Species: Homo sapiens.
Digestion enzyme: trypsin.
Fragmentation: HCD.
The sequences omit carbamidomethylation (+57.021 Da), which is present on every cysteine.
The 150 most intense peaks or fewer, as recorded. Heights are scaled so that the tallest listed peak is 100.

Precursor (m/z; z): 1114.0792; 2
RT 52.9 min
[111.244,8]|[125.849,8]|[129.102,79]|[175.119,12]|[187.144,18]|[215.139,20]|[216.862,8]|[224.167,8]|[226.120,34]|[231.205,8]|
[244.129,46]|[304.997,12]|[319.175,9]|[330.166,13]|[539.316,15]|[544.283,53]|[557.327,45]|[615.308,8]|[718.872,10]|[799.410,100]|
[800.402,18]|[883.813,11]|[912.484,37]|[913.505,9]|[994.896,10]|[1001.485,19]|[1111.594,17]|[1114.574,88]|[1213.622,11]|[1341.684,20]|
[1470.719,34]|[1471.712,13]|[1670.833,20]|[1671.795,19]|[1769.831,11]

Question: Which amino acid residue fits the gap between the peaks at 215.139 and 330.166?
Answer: A difference of 115.027 is observed; it matches aspartate (D), residue mass 115.027.

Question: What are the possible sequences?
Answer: TLDKVSLEETAQLPSAPQGSR
Confidence: confident, 99%

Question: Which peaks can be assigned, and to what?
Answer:
175.119	y1
187.144	a2
215.139	b2
226.120	PQ internal
244.129	DK internal
319.175	y3
330.166	b3
539.316	b5-H2O
544.283	y5
557.327	b5
799.410	y8
912.484	y9
1111.594	y11
1341.684	y13
1470.719	y14
1471.712	y14 isotope
1670.833	y16

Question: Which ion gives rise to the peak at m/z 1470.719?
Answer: It is y14 at m/z 1470.719: the last 14 residues (EETAQLPSAPQGSR), charge 1+.

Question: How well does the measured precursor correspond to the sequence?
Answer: m/z calculated: 1114.0819. Resulting error: -2.4 ppm.

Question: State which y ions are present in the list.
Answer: y1, y3, y5, y8, y9, y11, y13, y14 and y16.